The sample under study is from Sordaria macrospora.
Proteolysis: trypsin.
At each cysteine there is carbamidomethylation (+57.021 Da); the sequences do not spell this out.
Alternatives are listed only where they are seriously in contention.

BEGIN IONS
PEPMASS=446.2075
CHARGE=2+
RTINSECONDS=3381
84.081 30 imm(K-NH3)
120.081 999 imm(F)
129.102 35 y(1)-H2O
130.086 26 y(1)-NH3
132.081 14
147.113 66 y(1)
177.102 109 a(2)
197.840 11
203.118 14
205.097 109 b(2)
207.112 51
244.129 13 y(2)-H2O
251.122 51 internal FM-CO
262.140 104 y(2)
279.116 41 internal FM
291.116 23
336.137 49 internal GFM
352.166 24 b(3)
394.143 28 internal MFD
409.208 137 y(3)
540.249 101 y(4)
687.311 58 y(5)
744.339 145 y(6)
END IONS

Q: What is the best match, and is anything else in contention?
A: {"FGFMFDK": "confident, 99%"}

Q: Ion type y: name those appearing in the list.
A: y1, y2, y3, y4, y5 and y6.

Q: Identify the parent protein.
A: S-(Hydroxymethyl)glutathione dehydrogenase (SMACR_00118, A0A8S8ZQR7), residues 341 to 347.